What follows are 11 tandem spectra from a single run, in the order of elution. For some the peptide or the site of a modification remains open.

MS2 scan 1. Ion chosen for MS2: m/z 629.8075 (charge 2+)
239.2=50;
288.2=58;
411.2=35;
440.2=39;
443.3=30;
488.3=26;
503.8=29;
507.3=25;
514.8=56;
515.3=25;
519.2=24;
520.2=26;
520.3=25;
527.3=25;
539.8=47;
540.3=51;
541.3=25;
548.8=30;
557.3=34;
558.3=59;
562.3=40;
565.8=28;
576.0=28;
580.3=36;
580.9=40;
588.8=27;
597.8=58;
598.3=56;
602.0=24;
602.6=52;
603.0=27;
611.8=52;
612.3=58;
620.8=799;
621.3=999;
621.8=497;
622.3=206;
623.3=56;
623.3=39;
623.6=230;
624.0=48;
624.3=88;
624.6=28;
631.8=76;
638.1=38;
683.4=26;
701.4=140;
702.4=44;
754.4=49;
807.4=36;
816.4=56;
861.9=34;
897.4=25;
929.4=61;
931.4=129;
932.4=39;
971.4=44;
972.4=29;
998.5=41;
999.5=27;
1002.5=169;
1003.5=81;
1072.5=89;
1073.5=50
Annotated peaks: 488.3 y4 | 701.4 y6 | 816.4 y7 | 931.4 y8 | 1002.5 y9 | 565.8 y10(2+) | 443.3 b4 | 558.3 b5 | 683.4 y6-H2O | 239.2 b2-H2O | 540.3 b5-H2O | 598.3 b6-NH3 | 754.4 b7-NH3 | 998.5 b9-NH3 | 620.8 precursor-H2O(2+) | 702.4 y6 M+1 | 932.4 y8 M+1 | 999.5 b9-NH3 M+1 | 1003.5 y9 M+1
ID: QKADDGRPFPQ [0.99]
Theoretical neutral mass: 1257.6102 Da
Precursor error: -7.7 ppm

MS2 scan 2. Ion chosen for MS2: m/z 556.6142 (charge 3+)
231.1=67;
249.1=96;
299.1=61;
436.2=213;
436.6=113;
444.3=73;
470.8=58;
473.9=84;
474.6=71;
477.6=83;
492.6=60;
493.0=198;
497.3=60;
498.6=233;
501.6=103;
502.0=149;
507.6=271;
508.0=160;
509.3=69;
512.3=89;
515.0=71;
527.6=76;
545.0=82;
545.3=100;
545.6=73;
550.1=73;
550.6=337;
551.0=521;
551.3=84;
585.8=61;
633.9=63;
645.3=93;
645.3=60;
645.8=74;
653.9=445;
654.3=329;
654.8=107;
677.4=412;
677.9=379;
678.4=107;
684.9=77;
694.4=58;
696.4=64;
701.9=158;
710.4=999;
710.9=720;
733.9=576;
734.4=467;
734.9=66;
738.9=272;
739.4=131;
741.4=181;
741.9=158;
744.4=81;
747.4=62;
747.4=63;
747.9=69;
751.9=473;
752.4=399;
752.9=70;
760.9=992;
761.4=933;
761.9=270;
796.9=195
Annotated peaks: 249.1 y2 | 633.9 y10(2+) | 677.4 y11(2+) | 733.9 y12(2+) | 645.3 b6 | 653.9 b11(2+) | 710.4 b12(2+) | 760.9 b13(2+) | 231.1 y2-H2O | 512.3 y8(2+) or b5-H2O | 551.0 precursor-H2O(3+)
ID: SNISKDRRYADLTE [0.99]
Theoretical neutral mass: 1666.8275 Da
Precursor error: -4.0 ppm

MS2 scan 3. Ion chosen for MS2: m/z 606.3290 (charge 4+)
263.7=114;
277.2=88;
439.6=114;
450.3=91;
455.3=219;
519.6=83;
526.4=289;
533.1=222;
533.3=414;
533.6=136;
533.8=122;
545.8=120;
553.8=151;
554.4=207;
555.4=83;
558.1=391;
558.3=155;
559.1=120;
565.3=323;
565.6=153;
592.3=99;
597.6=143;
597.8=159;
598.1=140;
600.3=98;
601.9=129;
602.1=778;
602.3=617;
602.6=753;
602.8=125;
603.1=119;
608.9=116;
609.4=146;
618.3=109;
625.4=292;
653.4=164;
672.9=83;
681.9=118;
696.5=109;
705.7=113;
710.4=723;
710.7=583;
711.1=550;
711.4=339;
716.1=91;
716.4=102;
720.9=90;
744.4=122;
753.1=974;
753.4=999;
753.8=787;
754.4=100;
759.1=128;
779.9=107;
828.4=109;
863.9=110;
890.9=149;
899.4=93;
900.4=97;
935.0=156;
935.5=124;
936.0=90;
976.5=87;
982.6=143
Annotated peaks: 720.9 y12(2+) | 828.4 y14(2+) | 863.9 y15(2+) | 899.4 y16(2+) | 935.0 y17(2+) | 455.3 b4 | 554.4 b5 | 625.4 b6 | 696.5 b7 | 982.6 b10 | 710.4 b20(3+) | 753.4 b21(3+) | 602.1 precursor-H2O(4+) | 555.4 b5 M+1
ID: RKVAVAAASKPHVEIRQDGDQF [0.99]
Theoretical neutral mass: 2421.2877 Da
Precursor error: -0.3 ppm

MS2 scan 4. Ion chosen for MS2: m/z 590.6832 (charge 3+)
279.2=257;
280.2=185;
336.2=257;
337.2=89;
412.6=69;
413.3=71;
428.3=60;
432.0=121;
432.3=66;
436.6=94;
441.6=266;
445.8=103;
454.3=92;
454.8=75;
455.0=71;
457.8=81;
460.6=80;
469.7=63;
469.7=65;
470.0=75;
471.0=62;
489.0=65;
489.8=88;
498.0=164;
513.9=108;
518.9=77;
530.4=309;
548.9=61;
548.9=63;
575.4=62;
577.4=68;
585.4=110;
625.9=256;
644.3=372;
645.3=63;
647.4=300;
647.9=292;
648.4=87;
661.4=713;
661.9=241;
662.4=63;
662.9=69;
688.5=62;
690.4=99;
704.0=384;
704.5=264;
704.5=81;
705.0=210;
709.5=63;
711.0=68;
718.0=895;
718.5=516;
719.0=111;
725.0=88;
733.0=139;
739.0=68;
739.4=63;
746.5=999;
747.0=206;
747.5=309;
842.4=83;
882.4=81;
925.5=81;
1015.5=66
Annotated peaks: 279.2 y2 | 336.2 y3 | 577.4 y6 | 548.9 b10(2+) | 625.9 b12(2+) | 661.4 b13(2+) | 718.0 b14(2+) | 746.5 b15(2+) | 530.4 b16(3+)
ID: IRRVISTAKAPGAIGPY [0.90]
Theoretical neutral mass: 1769.0312 Da
Precursor error: -1.9 ppm

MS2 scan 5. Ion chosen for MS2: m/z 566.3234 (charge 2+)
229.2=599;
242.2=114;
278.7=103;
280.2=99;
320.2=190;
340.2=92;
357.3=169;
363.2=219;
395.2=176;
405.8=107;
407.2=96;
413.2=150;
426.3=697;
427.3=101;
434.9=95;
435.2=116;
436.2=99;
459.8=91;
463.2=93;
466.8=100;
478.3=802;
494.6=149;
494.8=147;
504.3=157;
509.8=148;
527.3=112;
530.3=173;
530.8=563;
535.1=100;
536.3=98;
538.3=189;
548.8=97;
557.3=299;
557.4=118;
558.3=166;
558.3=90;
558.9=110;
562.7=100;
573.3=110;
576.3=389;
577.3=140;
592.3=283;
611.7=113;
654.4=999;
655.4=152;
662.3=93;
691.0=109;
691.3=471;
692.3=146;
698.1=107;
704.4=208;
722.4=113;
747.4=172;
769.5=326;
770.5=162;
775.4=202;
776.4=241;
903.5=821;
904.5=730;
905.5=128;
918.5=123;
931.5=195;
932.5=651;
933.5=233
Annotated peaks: 229.2 y2 | 357.3 y3 | 557.4 y5 | 654.4 y6 | 769.5 y7 | 932.5 y8 | 466.8 y8(2+) | 530.8 y9(2+) | 363.2 b3 | 478.3 b4 | 662.3 b6 | 775.4 b7 | 903.5 b8 | 340.2 y3-NH3 | 655.4 y6 M+1 | 770.5 y7 M+1 | 933.5 y8 M+1
ID: AKYDPSLKPL [0.99]
Theoretical neutral mass: 1130.6336 Da
Precursor error: -1.2 ppm

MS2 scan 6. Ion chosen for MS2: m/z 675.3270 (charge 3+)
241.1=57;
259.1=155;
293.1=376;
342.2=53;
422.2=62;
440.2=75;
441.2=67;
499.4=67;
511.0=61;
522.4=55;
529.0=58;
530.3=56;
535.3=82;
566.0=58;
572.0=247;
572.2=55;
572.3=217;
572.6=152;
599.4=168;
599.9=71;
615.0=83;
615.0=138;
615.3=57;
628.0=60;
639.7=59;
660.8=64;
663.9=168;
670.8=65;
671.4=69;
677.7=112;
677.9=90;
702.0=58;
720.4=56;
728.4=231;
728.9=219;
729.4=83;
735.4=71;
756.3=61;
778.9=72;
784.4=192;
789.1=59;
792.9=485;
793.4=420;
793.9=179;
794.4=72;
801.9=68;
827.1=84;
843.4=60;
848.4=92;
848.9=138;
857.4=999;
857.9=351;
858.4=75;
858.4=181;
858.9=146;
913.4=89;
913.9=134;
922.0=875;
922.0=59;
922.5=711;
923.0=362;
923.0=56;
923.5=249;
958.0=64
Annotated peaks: 440.2 y3 | 827.1 y6 | 499.4 b4 | 599.4 b10(2+) | 663.9 b11(2+) | 728.4 b12(2+) | 792.9 b13(2+) | 857.4 b14(2+) | 572.3 b14(3+) | 922.0 b15(2+) | 293.1 y2-H2O | 422.2 y3-H2O | 848.4 b14-H2O(2+) | 913.4 b15-NH3(2+) or b15-H2O(2+)
ID: NKKKVEEVLEEEEEEY [0.90]
Theoretical neutral mass: 2022.9633 Da
Precursor error: -2.1 ppm

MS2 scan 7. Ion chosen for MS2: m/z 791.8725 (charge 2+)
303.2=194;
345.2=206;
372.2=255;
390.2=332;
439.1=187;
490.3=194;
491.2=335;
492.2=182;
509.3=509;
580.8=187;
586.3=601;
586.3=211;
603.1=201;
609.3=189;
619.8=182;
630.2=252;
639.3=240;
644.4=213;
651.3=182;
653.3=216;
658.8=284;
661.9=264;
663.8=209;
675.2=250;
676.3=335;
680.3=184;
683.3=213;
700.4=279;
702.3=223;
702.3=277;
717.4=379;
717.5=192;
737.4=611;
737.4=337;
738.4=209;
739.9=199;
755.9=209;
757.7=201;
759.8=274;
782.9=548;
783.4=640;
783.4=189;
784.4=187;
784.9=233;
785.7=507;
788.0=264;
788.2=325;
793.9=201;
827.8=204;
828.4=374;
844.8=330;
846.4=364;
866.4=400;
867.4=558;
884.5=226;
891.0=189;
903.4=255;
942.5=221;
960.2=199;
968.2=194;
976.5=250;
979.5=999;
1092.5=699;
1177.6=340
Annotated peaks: 680.3 y6 | 737.4 y7 | 866.4 y8 | 979.5 y9 | 1092.5 y10 | 390.2 b3 | 491.2 b4 | 717.4 b6 | 846.4 b7 | 903.4 b8 | 372.2 b3-H2O | 586.3 b5-H2O | 700.4 b6-NH3 | 828.4 b7-H2O | 490.3 y4-H2O or y9(2+) | 782.9 precursor-H2O(2+)
ID: C[Carbamidomethyl]TQTLLEGDGPKTY [0.90]
Theoretical neutral mass: 1581.7345 Da
Precursor error: -2.5 ppm

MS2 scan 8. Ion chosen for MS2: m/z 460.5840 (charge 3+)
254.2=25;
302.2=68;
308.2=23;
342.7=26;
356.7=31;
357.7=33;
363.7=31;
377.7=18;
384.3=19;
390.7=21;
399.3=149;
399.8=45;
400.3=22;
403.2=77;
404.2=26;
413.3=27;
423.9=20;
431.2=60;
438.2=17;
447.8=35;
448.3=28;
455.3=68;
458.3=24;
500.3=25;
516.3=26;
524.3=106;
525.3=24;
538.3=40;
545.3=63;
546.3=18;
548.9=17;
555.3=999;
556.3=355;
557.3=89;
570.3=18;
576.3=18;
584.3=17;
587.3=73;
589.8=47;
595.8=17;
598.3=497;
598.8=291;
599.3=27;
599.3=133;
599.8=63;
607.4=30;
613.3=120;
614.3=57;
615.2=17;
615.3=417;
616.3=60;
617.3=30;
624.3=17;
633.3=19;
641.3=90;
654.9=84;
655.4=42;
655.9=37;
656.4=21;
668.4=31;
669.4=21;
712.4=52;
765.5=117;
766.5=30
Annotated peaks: 302.2 y2 | 458.3 y3 | 555.3 y4 | 668.4 y5 | 765.5 y6 | 598.3 y9(2+) | 399.3 y9(3+) | 654.9 y10(2+) | 455.3 b4 | 615.3 b5 | 308.2 b5(2+) | 712.4 b6 | 356.7 b6(2+) | 413.3 b7(2+) | 538.3 y4-NH3 | 556.3 y4 M+1 | 616.3 b5 M+1 | 766.5 y6 M+1
ID: AINRC[Carbamidomethyl]PLPRPW [0.99]
Theoretical neutral mass: 1378.7292 Da
Precursor error: +0.7 ppm

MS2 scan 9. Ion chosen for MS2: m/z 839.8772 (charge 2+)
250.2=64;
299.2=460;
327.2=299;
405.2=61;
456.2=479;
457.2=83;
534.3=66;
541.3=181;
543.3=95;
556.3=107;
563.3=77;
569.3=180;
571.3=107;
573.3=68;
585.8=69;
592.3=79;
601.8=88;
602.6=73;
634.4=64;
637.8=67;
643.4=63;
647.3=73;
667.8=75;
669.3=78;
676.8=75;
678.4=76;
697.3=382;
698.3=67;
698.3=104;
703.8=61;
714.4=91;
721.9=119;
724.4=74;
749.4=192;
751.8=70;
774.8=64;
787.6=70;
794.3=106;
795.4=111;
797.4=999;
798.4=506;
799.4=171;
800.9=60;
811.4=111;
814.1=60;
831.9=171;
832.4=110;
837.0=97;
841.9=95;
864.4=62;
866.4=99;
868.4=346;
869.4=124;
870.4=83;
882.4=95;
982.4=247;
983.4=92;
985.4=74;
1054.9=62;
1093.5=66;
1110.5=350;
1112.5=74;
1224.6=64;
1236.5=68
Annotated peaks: 571.3 y5 | 797.4 y7 | 868.4 y8 | 982.4 y9 | 1110.5 y10 | 676.8 y12(2+) | 327.2 b2 | 456.2 b3 | 569.3 b4 | 697.3 b5 | 811.4 b6 | 882.4 b7 | 1236.5 b10 | 1093.5 y10-NH3 | 667.8 y12-H2O(2+) | 749.4 y13-H2O(2+) | 794.3 b6-NH3 | 864.4 b7-H2O | 299.2 a2 | 541.3 a4 | 669.3 a5 | 457.2 b3 M+1 | 698.3 b5 M+1 | 798.4 y7 M+1 | 869.4 y8 M+1 | 983.4 y9 M+1
ID: YYEIQNAPEQACHL [0.99]
Theoretical neutral mass: 1677.7457 Da
Precursor error: -3.5 ppm

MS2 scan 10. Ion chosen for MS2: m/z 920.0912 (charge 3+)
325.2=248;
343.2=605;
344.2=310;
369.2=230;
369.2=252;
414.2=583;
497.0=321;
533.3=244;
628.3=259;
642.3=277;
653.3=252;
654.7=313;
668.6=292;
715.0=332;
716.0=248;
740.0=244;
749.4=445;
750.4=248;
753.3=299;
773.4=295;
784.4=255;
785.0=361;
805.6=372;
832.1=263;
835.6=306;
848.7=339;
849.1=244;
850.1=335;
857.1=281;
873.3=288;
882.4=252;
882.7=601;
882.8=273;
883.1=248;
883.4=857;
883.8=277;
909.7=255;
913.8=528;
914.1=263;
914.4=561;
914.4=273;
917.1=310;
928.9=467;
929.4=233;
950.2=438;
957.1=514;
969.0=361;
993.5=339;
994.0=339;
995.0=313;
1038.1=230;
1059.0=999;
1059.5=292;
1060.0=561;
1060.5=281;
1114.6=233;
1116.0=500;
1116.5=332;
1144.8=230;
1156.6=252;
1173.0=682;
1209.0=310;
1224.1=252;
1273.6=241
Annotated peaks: 749.4 y13(2+) | 928.9 y16(2+) | 993.5 y17(2+) | 1059.0 y18(2+) | 1173.0 y20(2+) | 848.7 y22(3+) | 882.7 y23(3+) | 343.2 b3 | 414.2 b4 | 642.3 b6 | 773.4 b7 | 325.2 b3-H2O | 1156.6 b21-H2O(2+) | 1116.0 b20(2+) or y19(2+) | 1209.0 b22(2+) or y21(2+) | 914.4 precursor-H2O(3+)
ID: [Acetyl]-ATQADLMELDMAMEPDRKAAVSHW [0.40] / anything else [0.60]

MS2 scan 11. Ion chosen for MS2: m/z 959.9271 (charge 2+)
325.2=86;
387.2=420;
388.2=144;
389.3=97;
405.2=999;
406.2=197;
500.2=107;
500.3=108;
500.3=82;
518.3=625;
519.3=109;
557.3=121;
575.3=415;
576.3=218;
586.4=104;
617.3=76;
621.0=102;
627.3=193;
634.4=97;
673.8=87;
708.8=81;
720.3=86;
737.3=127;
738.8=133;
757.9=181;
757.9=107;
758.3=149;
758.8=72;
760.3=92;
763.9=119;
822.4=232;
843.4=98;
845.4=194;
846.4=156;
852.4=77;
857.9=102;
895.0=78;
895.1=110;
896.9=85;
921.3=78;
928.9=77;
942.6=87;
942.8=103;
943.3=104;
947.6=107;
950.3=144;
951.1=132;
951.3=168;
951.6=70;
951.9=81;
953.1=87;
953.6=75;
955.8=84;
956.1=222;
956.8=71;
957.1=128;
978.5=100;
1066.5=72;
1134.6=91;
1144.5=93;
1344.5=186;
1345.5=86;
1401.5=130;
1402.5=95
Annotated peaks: 627.3 y5 | 845.4 y7 | 1144.5 y10 | 1344.5 y12 | 1401.5 y13 | 757.9 y14(2+) | 405.2 b3 | 518.3 b4 | 575.3 b5 | 387.2 b3-H2O | 500.3 b4-H2O | 557.3 b5-H2O | 943.3 b9-H2O | 758.3 y6 or b7-NH3 | 406.2 b3 M+1 | 519.3 b4 M+1 | 1345.5 y12 M+1 | 1402.5 y13 M+1
ID: EFQIGPCEGISMGDHLW [0.99]
Theoretical neutral mass: 1917.8390 Da
Precursor error: +0.4 ppm

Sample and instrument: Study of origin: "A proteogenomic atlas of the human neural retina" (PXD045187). Source organism: Homo sapiens. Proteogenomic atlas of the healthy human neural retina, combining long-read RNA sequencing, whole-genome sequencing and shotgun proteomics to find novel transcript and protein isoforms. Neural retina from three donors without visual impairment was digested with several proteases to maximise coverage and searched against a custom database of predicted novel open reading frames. Experimental condition: material: neural retina; clinical group: healthy (no visual impairment). Cleavage enzyme: chymotrypsin. Measured on timsTOF Pro 2. Low-resolution MS/MS; allow 0.5 m/z on fragment masses.